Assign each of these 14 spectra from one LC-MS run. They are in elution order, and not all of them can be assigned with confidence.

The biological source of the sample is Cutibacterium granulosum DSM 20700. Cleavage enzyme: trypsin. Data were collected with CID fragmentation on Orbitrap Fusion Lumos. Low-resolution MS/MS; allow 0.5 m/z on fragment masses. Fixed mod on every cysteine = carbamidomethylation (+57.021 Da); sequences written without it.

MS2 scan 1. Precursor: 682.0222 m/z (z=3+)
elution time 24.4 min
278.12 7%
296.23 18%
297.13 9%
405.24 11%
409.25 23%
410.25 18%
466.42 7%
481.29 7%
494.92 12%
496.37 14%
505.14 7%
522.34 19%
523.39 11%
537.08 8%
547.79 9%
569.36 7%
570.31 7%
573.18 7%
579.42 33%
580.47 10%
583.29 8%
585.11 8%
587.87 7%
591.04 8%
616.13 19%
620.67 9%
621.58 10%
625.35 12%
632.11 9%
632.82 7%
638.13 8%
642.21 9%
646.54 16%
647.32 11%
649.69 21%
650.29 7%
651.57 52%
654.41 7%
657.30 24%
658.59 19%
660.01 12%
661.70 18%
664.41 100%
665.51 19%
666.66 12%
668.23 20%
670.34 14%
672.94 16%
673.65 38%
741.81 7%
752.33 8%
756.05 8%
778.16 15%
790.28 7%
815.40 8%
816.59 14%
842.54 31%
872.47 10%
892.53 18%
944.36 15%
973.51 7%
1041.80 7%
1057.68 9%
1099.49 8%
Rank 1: ASHLLGASHLLGASASGNHSR with an M+1 precursor [strong]
Formula: C85H139N31O28 | Backbone bonds with an ion: 7 of 20 | Species: Cutibacterium granulosum | Measured neutral mass: 2043.045 Da (M+1 peak)
Matched peaks: 278.12 (b3-H2O) | 296.23 (b3) | 409.25 (b4) | 522.34 (b5) | 579.42 (b12^2+ or b6) | 650.29 (b7) | 657.30 (y6) | 658.59 (b14^2+) | 815.40 (y8)

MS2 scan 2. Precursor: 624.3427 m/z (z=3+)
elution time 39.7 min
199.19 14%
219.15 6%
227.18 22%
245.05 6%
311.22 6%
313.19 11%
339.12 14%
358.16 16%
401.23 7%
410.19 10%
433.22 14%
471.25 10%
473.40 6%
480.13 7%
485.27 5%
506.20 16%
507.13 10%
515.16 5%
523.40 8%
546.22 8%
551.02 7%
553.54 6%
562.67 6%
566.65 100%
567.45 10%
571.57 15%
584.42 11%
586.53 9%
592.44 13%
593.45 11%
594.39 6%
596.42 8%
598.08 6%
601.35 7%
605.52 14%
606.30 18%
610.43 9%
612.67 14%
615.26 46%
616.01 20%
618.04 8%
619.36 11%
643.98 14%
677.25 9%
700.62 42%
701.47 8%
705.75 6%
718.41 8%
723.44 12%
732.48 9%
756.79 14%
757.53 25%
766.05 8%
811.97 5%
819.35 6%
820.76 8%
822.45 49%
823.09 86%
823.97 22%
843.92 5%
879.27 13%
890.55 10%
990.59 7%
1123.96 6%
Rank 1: ILMILTSHDQLGDTGKK with an M+1 precursor [very strong]
Formula: C81H140N22O26S | Backbone bonds with an ion: 8 of 16 | Species: Cutibacterium granulosum | Measured neutral mass: 1870.006 Da (M+1 peak)
Matched peaks: 199.19 (a2) | 227.18 (b2) | 358.16 (b3) | 433.22 (y4) | 471.25 (b4) | 584.42 (b5) | 586.53 (y16^3+) | 605.52 (y6) | 618.04 (parent-H2O^3+) | 643.98 (y12^2+) | 700.62 (y13^2+) | 718.41 (y7) | 756.79 (y14^2+) | 822.45 (y15^2+) | 879.27 (y16^2+)

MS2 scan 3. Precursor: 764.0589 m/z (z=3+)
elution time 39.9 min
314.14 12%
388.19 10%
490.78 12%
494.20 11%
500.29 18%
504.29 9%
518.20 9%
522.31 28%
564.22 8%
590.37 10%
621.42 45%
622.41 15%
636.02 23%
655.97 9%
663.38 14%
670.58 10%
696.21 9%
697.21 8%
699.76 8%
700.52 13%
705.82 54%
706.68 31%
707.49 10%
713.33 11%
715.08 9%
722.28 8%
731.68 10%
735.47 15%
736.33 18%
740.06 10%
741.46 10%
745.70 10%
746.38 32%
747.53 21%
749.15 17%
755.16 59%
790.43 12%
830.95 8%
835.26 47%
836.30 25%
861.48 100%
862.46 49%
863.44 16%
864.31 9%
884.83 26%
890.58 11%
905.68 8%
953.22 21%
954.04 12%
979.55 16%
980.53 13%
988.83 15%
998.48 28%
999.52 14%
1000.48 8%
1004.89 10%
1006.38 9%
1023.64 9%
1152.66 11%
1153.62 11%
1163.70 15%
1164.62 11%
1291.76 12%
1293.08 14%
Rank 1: AELAHVTAADALKHPTWNMGR with an M+1 precursor [very strong]
Formula: C100H157N31O29S | Backbone bonds with an ion: 11 of 20 | Species: Cutibacterium granulosum | Measured neutral mass: 2289.155 Da (M+1 peak)
Matched peaks: 314.14 (b3) | 504.29 (b5-H2O) | 522.31 (b5) | 590.37 (y16^3+) | 621.42 (b6) | 622.41 (b6 13C) | 636.02 (y17^3+) | 655.97 (y11^2+) | 663.38 (y5) | 705.82 (b20^3+ or b14-H2O^2+) | 713.33 (y12^2+) | 715.08 (b14^2+) | 740.06 (y13-H2O^2+ or y20^3+) | 746.38 (y6-H2O) | 749.15 (y13^2+) | 835.26 (y15^2+) | 861.48 (y7) | 862.46 (y7 13C) | 884.83 (y16^2+) | 953.22 (y17^2+) | 979.55 (b10) | 988.83 (y18^2+) | 998.48 (y8) | 999.52 (y8 13C) | 1163.70 (b12) | 1164.62 (b12 13C) | 1291.76 (b13)

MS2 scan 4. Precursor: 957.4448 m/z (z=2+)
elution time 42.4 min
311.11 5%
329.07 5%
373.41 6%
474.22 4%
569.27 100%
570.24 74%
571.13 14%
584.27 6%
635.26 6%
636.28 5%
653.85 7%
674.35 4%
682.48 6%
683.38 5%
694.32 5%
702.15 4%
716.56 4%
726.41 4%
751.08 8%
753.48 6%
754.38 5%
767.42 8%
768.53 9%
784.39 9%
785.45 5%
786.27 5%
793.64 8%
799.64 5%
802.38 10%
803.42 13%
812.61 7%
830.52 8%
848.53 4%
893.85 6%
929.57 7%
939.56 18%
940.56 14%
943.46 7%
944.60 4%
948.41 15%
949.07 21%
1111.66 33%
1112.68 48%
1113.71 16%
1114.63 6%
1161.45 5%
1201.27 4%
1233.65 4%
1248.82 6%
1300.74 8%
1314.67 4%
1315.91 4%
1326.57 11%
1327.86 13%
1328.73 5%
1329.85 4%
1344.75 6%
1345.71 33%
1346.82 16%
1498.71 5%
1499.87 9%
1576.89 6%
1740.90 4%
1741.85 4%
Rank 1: EAQSPTGMPGGFAIPHCR with an M+1 precursor [strong]
Formula: C81H125N25O25S2 | Backbone bonds with an ion: 5 of 17 | Species: Cutibacterium granulosum | Measured neutral mass: 1912.875 Da (M+1 peak)
Matched peaks: 311.11 (b3-H2O) | 329.07 (b3) | 569.27 (y4) | 682.48 (y5) | 753.48 (y6) | 784.39 (b8-H2O) | 802.38 (b8) | 939.56 (y8-H2O or b10-NH3) | 1111.66 (y10) | 1326.57 (b14-H2O) | 1344.75 (b14)

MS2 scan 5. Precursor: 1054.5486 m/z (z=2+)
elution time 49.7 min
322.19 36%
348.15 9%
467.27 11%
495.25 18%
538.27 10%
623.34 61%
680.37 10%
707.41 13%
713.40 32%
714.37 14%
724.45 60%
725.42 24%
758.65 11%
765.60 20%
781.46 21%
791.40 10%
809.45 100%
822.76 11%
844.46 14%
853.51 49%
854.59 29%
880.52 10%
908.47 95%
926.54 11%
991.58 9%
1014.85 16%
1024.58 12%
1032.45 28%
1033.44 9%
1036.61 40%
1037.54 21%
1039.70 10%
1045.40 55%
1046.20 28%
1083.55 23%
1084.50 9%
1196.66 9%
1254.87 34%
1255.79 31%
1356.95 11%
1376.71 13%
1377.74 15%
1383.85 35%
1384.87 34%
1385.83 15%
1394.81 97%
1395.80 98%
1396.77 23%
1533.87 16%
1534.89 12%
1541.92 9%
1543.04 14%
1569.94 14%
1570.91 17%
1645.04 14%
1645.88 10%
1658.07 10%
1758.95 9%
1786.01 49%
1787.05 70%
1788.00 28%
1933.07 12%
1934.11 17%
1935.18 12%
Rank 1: MLIAQRPTLTEESVSEFR with an M+1 precursor [strong]
Formula: C91H151N25O30S | Backbone bonds with an ion: 8 of 17 | Species: Cutibacterium granulosum | Measured neutral mass: 2107.083 Da (M+1 peak)
Matched peaks: 322.19 (y2) | 538.27 (y4) | 707.41 (y6-NH3) | 713.40 (b6) | 714.37 (b6 13C) | 724.45 (y6) | 725.42 (y6 13C) | 853.51 (y7) | 854.59 (y7 13C) | 1024.58 (b9) | 1045.40 (parent-H2O^2+) | 1083.55 (y9) | 1084.50 (y9 13C) | 1196.66 (y10) | 1254.87 (b11) | 1255.79 (b11 13C) | 1376.71 (y12-H2O) | 1377.74 (y12-NH3) | 1383.85 (b12) | 1384.87 (b12 13C) | 1394.81 (y12) | 1395.80 (y12 13C) | 1533.87 (y13-NH3) | 1534.89 (y13-NH3 13C) | 1541.92 (a14) | 1569.94 (b14) | 1570.91 (b14 13C) | 1786.01 (b16) | 1933.07 (b17) | 1934.11 (b17 13C)

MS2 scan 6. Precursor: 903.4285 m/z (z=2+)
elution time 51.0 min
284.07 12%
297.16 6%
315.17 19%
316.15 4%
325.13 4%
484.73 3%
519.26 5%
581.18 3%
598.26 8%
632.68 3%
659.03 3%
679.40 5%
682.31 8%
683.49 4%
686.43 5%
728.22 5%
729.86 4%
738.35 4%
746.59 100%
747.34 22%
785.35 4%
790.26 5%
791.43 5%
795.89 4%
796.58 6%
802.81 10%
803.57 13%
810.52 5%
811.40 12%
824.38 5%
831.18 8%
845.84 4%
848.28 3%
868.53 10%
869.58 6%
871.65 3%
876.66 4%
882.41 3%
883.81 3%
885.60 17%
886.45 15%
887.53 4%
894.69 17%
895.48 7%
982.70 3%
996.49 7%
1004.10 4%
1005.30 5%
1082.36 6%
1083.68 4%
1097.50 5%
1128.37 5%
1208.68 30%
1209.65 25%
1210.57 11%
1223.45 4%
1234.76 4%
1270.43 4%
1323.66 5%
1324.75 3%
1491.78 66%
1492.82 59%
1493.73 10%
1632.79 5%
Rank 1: NSIPADPN(deam)GAWYTSGVR [strong]
Formula: C79H116N22O27 | Precursor mass error: +2.4 ppm | Backbone bonds with an ion: 8 of 16 | Species: Cutibacterium granulosum | Measured neutral mass: 1804.842 Da
Matched peaks: 297.16 (b3-H2O) | 315.17 (b3) | 519.26 (y5) | 581.18 (b6-NH3) | 598.26 (b6) | 682.31 (y6) | 683.49 (y6 13C) | 746.59 (y14^2+) | 802.81 (y15^2+) | 868.53 (y7) | 869.58 (y7 13C) | 894.69 (parent-H2O^2+) | 996.49 (y9) | 1208.68 (y11) | 1209.65 (y11 13C) | 1323.66 (y12) | 1324.75 (y12 13C) | 1491.78 (y14) | 1492.82 (y14 13C)

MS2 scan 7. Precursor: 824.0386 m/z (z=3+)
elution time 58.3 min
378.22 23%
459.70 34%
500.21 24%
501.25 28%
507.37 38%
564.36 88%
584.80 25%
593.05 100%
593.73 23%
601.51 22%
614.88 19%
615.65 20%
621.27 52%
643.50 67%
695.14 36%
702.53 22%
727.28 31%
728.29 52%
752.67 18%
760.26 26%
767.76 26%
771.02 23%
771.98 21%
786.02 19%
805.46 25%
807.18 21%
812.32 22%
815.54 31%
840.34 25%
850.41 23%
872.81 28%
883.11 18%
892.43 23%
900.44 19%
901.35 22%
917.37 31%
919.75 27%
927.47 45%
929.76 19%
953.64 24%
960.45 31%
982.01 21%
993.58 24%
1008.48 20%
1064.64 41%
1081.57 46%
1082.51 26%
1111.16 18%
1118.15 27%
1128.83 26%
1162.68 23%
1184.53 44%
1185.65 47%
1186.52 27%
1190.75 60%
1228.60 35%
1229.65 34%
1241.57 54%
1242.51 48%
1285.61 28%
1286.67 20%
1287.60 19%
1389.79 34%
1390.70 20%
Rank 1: RM(ox)VDALDTYFGPCSLYGECAK with an M+1 precursor [very strong]
Formula: C106H161N27O35S3 | Backbone bonds with an ion: 11 of 20 | Measured neutral mass: 2469.094 Da (M+1 peak)
Matched peaks: 378.22 (y3) | 459.70 (b8^2+) | 500.21 (b4-H2O) | 501.25 (b4-NH3) | 507.37 (y4) | 564.36 (y5) | 593.05 (y10^2+) | 614.88 (b10^2+) | 621.27 (y11^2+) | 643.50 (b11^2+) | 695.14 (y12^2+) | 702.53 (b6) | 727.28 (y6) | 815.54 (b14^2+) | 840.34 (y7) | 900.44 (b8-H2O) | 901.35 (b8-NH3) | 927.47 (y8) | 953.64 (b16^2+) | 982.01 (b17^2+) | 1081.57 (b9) | 1082.51 (b9 13C) | 1184.53 (y10) | 1228.60 (b10) | 1229.65 (b10 13C) | 1241.57 (y11) | 1242.51 (y11 13C) | 1285.61 (b11) | 1286.67 (b11 13C)

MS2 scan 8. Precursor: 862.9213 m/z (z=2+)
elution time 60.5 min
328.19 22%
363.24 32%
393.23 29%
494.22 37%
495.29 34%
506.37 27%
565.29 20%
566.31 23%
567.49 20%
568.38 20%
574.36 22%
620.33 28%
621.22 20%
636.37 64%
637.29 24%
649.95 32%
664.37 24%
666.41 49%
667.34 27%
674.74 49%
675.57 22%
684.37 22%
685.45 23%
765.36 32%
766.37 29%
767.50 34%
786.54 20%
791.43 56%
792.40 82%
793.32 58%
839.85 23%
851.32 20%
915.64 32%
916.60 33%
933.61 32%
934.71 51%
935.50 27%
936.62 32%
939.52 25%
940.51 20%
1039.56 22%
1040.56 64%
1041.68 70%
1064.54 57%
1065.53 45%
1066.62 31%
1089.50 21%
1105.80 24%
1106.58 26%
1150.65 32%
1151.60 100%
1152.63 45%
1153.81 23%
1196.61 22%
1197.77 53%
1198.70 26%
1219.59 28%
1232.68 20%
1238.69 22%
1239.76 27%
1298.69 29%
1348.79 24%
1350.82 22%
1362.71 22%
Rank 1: TSSNAISQ(deam)AVEAAMTSR [moderate] / TSSNAISQAVEAAMTSR with an M+1 precursor [very weak]
Measured neutral mass: 1723.828 Da
Matched peaks, taking the likeliest candidate: 363.24 (y3) | 494.22 (y4) | 565.29 (y5) | 574.36 (b6) | 636.37 (y6) | 637.29 (y6 13C) | 765.36 (y7) | 935.50 (y9) | 1064.54 (y10) | 1065.53 (y10 13C) | 1089.50 (b11) | 1151.60 (y11) | 1152.63 (y11 13C) | 1362.71 (b14)

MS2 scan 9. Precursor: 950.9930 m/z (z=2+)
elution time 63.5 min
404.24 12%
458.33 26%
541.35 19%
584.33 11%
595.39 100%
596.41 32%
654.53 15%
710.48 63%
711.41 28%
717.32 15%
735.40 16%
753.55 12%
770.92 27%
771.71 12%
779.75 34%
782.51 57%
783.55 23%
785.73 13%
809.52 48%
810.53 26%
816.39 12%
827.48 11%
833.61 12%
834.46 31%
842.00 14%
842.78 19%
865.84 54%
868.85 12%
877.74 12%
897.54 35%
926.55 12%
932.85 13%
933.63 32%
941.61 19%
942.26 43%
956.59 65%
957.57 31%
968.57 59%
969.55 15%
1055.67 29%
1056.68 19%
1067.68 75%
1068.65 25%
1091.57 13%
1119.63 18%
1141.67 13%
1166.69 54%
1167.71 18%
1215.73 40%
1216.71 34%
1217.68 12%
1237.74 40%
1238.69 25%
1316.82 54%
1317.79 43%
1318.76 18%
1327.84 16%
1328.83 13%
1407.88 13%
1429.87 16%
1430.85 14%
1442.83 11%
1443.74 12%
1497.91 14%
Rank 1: AVGDQLTCVFVDHGLLR with an M+1 precursor [very strong]
Formula: C83H134N24O25S | Backbone bonds with an ion: 11 of 16 | Species: Cutibacterium granulosum | Measured neutral mass: 1899.971 Da (M+1 peak)
Matched peaks: 458.33 (y4) | 584.33 (b6) | 595.39 (y5) | 596.41 (y5 13C) | 710.48 (y6) | 711.41 (y6 13C) | 779.75 (y13^2+) | 809.52 (y7) | 810.53 (y7 13C) | 827.48 (b8-H2O) | 865.84 (y15^2+) | 926.55 (b9-H2O) | 941.61 (parent-H2O^2+) | 956.59 (y8) | 957.57 (y8 13C) | 1055.67 (y9) | 1056.68 (y9 13C) | 1091.57 (b10) | 1215.73 (y10) | 1216.71 (y10 13C) | 1316.82 (y11) | 1317.79 (y11 13C) | 1429.87 (y12) | 1430.85 (y12 13C) | 1442.83 (b13) | 1443.74 (b13 13C)

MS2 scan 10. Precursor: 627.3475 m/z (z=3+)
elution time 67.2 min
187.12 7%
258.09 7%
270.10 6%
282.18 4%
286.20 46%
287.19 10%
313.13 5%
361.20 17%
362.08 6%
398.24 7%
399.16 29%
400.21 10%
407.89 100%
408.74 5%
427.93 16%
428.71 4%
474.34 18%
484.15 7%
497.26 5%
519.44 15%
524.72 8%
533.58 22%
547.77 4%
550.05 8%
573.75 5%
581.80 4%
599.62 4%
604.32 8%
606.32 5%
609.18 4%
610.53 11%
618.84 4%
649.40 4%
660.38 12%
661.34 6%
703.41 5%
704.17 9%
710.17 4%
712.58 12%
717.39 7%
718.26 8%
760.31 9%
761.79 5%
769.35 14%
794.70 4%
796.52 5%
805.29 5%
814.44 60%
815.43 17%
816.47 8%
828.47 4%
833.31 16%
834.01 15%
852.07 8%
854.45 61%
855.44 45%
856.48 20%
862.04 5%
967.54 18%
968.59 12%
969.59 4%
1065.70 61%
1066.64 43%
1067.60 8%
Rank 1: TLQLYHLPVPGWLADR with an M+1 precursor [very strong]
Formula: C89H135N23O22 | Backbone bonds with an ion: 8 of 15 | Species: Cutibacterium granulosum | Measured neutral mass: 1879.021 Da (M+1 peak)
Matched peaks: 187.12 (a2) | 361.20 (y3) | 362.08 (y3 13C) | 407.89 (y7^2+) | 474.34 (y4) | 533.58 (b9^2+) | 581.80 (b10^2+) | 610.53 (b11^2+) | 660.38 (y5) | 661.34 (y5 13C) | 712.58 (y12^2+) | 717.39 (y6) | 769.35 (y13^2+) | 796.52 (y7-H2O) | 814.44 (y7) | 815.43 (y7 13C) | 833.31 (y14^2+) | 1065.70 (b9) | 1066.64 (b9 13C)

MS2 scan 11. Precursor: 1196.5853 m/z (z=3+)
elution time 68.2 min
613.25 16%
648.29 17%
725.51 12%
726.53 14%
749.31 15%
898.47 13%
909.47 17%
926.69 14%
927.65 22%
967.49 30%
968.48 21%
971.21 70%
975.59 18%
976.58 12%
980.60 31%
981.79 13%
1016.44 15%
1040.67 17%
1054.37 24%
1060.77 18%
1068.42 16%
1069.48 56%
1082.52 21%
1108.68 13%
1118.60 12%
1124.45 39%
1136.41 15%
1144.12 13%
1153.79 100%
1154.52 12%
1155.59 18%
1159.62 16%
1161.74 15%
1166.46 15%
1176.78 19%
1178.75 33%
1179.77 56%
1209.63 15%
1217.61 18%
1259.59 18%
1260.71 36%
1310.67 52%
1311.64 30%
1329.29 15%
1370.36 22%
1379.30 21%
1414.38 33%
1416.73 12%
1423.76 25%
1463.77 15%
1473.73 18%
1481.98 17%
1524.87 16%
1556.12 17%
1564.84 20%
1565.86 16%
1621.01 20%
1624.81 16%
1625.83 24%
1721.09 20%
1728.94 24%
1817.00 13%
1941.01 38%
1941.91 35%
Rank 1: GCLQGQDAHSVWIGDVLIRPTAEDIETFESN(deam)K with an M+1 precursor [strong]
Formula: C155H240N42O54S | Backbone bonds with an ion: 12 of 31 | Measured neutral mass: 3586.734 Da (M+1 peak)
Matched peaks: 726.53 (y6) | 967.49 (b9) | 975.59 (b18^2+) | 1054.37 (b10) | 1068.42 (y19^2+) | 1124.45 (y20^2+) | 1153.79 (b11) | 1217.61 (y21^2+) | 1370.36 (y24-H2O^2+) | 1379.30 (y24^2+) | 1481.98 (b27^2+) | 1564.84 (y28^2+) | 1624.81 (b15) | 1721.09 (b31^2+)

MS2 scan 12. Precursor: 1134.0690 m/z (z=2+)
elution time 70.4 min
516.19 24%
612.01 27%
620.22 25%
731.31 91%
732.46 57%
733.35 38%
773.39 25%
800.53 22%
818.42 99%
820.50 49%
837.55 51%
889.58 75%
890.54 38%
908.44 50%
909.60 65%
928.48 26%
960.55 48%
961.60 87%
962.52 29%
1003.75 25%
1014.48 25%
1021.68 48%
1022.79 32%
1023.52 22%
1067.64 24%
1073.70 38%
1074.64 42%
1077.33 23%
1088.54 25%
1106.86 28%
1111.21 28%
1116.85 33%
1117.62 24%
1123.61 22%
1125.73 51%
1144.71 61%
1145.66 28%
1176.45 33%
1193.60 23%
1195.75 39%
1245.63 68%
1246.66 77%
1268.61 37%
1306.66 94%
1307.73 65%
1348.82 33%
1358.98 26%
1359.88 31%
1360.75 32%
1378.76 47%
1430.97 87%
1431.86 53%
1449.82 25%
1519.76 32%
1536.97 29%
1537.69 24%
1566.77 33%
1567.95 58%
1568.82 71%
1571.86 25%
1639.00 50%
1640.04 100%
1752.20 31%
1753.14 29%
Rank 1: DNSGAAIAHAITALAASPALCDR with an M+1 precursor [strong]
Formula: C94H156N30O33S | Backbone bonds with an ion: 11 of 22 | Species: Cutibacterium granulosum | Measured neutral mass: 2266.123 Da (M+1 peak)
Matched peaks: 516.19 (b6) | 731.31 (y6) | 800.53 (y7-H2O) | 818.42 (y7) | 820.50 (b9-NH3) | 837.55 (b9) | 889.58 (y8) | 890.54 (y8 13C) | 908.44 (b10) | 960.55 (y9) | 1003.75 (b11-H2O) | 1021.68 (b11) | 1022.79 (b11 13C) | 1073.70 (y10) | 1144.71 (y11) | 1145.66 (y11 13C) | 1193.60 (b13) | 1245.63 (y12) | 1306.66 (b14) | 1307.73 (b14 13C) | 1358.98 (y13) | 1566.77 (y15)

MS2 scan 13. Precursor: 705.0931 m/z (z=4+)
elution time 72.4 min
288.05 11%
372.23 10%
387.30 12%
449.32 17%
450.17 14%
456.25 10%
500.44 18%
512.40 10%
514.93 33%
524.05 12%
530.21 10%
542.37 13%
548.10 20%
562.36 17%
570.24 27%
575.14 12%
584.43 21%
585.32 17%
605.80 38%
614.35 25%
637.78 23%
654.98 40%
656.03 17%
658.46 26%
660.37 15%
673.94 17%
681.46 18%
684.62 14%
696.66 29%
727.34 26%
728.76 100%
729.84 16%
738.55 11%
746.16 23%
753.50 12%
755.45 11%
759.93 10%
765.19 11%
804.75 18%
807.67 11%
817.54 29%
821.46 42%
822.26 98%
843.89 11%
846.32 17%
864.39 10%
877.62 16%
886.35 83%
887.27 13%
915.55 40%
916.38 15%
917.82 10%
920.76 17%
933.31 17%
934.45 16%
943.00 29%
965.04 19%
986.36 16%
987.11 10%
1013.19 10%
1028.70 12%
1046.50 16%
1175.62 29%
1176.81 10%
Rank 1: HEFDESTSLEWFVADLWGHGGLKR with an M+1 precursor [strong]
Formula: C129H182N34O38 | Backbone bonds with an ion: 8 of 23 | Measured neutral mass: 2816.343 Da (M+1 peak)
Matched peaks: 512.40 (y9^2+ or y5-H2O) | 530.21 (y5) | 605.80 (y11^2+) | 654.98 (y12^2+) | 681.46 (b11^2+) | 727.34 (b6-H2O) | 728.76 (y13^2+) | 804.75 (b13^2+) | 821.46 (y14^2+) | 846.32 (b7) | 886.35 (y15^2+) | 933.31 (b8) | 986.36 (y17^2+) | 1046.50 (b9) | 1175.62 (b10) | 1176.81 (b10 13C)

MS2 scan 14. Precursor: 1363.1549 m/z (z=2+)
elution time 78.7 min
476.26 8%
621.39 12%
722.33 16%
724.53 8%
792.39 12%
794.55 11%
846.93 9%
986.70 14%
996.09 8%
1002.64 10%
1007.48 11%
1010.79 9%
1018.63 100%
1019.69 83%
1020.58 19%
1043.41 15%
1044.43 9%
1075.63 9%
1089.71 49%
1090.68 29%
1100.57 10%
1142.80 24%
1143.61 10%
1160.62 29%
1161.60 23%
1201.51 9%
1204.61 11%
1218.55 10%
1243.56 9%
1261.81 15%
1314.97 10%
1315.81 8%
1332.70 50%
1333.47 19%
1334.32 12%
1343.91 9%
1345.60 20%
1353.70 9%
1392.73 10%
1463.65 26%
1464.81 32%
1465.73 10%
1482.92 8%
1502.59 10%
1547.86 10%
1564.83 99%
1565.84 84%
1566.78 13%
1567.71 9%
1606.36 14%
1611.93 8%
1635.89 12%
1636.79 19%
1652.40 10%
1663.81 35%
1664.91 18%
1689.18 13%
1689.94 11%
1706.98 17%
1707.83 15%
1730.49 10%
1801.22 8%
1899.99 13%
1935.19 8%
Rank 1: FGGIDDIDDLVTMQDAPQATLDAFR with an M+1 precursor [strong]
Formula: C118H182N30O42S | Backbone bonds with an ion: 9 of 24 | Measured neutral mass: 2724.295 Da (M+1 peak)
Matched peaks: 621.39 (y5) | 722.33 (y6) | 1018.63 (y9) | 1019.69 (y9 13C) | 1043.41 (b10-H2O) | 1044.43 (b10-H2O 13C) | 1089.71 (y10) | 1090.68 (y10 13C) | 1142.80 (b11-H2O) | 1143.61 (b11-H2O 13C) | 1160.62 (b11) | 1161.60 (b11 13C) | 1204.61 (y11) | 1243.56 (b12-H2O) | 1261.81 (b12) | 1332.70 (y12) | 1353.70 (parent-H2O^2+) | 1392.73 (b13) | 1463.65 (y13) | 1547.86 (y14-NH3) | 1564.83 (y14) | 1565.84 (y14 13C) | 1635.89 (b15) | 1663.81 (y15) | 1664.91 (y15 13C) | 1706.98 (b16) | 1707.83 (b16 13C)